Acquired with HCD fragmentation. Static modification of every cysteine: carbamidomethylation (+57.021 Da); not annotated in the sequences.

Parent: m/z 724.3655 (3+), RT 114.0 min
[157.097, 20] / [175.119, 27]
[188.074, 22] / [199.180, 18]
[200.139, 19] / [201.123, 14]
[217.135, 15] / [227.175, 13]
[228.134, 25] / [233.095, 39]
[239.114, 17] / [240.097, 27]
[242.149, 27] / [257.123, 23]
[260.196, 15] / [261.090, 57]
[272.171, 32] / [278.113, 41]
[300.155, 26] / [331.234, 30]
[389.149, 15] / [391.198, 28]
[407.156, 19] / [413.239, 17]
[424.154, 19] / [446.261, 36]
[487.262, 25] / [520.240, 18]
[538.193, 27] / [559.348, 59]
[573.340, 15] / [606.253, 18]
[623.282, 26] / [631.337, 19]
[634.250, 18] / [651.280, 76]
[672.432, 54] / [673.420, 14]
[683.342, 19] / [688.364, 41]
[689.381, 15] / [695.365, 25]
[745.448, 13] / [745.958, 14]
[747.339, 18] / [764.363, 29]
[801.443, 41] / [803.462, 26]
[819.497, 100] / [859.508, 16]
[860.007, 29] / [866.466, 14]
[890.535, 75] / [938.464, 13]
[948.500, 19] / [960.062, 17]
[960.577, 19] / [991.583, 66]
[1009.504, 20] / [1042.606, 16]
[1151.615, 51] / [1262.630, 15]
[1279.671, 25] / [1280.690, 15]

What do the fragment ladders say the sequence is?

Charge 3+ and m/z 724.3655 put the neutral mass of the precursor at 2170.075 Da.

y ladder as read from the C-terminus, with water plus a proton (19.018) as the base:
y2 260.196: +241.178 = possibly K + L/I
y3 331.234: +71.038 = A
y4 446.261: +115.027 = D
y5 559.348: +113.087 = L/I
y6 672.432: +113.084 = L/I
y7 819.497: +147.065 = F
y8 890.535: +71.038 = A
y9 991.583: +101.048 = T
y10 1151.615: +160.032 = C(+57.02)
y11 1279.671: +128.056 = Q
The last y ion falls 891.41 short of MH+, which corresponds to residues not identified by this step

b ions read from the N-terminal end; the starting point is a proton (1.007):
b2 261.090: +260.083 = possibly E + M
b3 424.154: +163.064 = Y
b4 538.193: +114.039 = N
b5 651.280: +113.087 = L/I
b6 764.363: +113.083 = L/I

b 764.363 plus y 1279.671 differs from the neutral mass plus two protons by 128.06 = Q

From these steps alone: [260.083 Da]YNLLQQCTAFLLDA[241.178 Da]. Leu and Ile weigh the same, so both are written L.

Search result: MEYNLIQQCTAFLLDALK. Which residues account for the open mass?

260.083 Da is ME, whose residues add up to 260.083.
241.178 Da is LK, whose residues add up to 241.179.
The whole peptide comes to 2170.080 Da, against 2170.075 measured.

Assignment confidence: almost certain
Labelled peaks:
* 199.180 = internal LI-CO
* 200.139 = internal NL-CO
* 227.175 = internal LI
* 228.134 = internal NL
* 233.095 = a2
* 242.149 = internal IQ
* 257.123 = internal QQ
* 260.196 = y2
* 261.090 = b2
* 278.113 = internal YN
* 300.155 = internal LDA
* 331.234 = y3
* 391.198 = internal YNL
* 407.156 = internal EYN
* 413.239 = internal LLDA
* 424.154 = b3
* 446.261 = y4
* 520.240 = internal EYNL
* 538.193 = b4
* 559.348 = y5
* 623.282 = a5
* 631.337 = y11-H2O^2
* 634.250 = b5-NH3
* 651.280 = b5
* 672.432 = y6
* 695.365 = y12-H2O^2
* 747.339 = b6-NH3
* 764.363 = b6
* 819.497 = y7
* 890.535 = y8
* 991.583 = y9
* 1151.615 = y10
* 1279.671 = y11